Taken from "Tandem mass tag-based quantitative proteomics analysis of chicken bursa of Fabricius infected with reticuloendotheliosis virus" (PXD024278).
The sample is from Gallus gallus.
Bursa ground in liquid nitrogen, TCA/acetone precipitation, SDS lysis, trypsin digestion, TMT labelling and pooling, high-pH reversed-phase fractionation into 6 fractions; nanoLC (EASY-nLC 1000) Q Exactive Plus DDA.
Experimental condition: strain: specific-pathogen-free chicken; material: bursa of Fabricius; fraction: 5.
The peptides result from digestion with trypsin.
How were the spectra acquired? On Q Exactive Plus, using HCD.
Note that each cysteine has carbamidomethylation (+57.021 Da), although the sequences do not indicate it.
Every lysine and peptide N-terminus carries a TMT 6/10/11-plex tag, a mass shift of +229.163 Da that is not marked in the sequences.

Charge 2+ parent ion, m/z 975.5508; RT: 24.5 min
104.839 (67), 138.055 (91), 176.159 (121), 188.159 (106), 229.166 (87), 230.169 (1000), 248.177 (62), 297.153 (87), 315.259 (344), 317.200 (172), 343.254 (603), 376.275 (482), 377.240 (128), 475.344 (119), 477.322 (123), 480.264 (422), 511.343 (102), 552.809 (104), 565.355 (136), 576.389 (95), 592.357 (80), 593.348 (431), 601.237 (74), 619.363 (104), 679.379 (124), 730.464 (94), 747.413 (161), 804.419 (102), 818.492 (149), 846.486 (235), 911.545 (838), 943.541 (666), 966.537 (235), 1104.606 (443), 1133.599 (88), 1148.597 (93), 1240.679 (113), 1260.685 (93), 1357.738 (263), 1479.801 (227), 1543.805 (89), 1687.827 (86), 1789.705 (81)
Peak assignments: 376.275 = y1+ +K, 592.357 = y3+ +SE, 679.379 = y4+ +S, 1104.606 = y8+, 552.809 = y8++, 1260.685 = y10+ +GV, 1357.738 = y11+ +P, 317.200 = b1+ +S, 480.264 = b2+ +Y, 593.348 = b3+ +I, 747.413 = b5+ +PG, 846.486 = b6+ +V, 943.541 = b7+ +P, 565.355 = a3+, 818.492 = a6+, 966.537 = prec-H2O++, 230.169 = whole tag
Putative peptide: SYIPGVPQTVSSEK [near certain]
Modified residues: only the fixed ones
Calculated monoisotopic mass: 1949.0875 Da
Precursor error: -0.3 ppm
Share of listed intensity explained: 56%
Backbone bonds with an ion: 10 of 13
From protein: Exocyst complex component 1 (EXOC1, A0A8V0YJX7)
Position in protein: 582-595
Protein's organism: Gallus gallus
Observed mass: 1949.087 Da
Stretches of unproven order: Q8-V10, S12-E13